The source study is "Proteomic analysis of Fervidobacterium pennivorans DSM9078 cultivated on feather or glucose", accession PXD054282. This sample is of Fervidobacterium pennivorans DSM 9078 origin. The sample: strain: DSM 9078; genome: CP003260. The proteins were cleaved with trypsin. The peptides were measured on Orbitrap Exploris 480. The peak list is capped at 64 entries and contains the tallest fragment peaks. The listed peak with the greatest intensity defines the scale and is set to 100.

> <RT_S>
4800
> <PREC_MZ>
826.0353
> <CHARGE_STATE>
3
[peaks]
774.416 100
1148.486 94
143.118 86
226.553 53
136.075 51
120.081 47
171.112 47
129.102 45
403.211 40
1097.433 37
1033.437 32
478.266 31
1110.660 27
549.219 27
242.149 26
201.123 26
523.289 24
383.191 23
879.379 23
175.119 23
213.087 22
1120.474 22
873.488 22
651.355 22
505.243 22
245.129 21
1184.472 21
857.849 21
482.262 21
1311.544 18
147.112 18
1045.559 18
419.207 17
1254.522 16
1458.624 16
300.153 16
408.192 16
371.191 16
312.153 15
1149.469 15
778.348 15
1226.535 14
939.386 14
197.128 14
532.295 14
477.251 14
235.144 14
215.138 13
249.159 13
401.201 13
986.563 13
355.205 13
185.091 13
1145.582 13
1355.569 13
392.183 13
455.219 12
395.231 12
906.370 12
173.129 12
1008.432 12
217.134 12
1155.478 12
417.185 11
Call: GIETVVYSNC(+57.02)VNSFDKDMHNF (90%)
PTMs: carbamidomethylation on C10; Mass error: +0.2 ppm; Matched intensity: 25%; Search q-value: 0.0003; Source protein: Nicotinamidase-like amidase (Ferpe_0913, H9UBY1); Location: 140-160; Precursor neutral mass: 2475.084 Da; Order not shown by the fragments: G1-I2, S8-V11, N12-F14, D15-M18, H19-F21
Peak annotations:
| m/z | ion |
|---|---|
| 417.185 | y3 |
| 906.370 | y7 |
| 1254.522 | y10 |
| 857.849 | y14^2 |
| 939.386 | y15^2 |
| 171.112 | b2 |
| 300.153 | b3 |
| 401.201 | b4 |
| 383.191 | b4-18 |
| 482.262 | b5-18 |
| 143.118 | a2 |
| 120.081 | immonium F |
| 136.075 | immonium Y |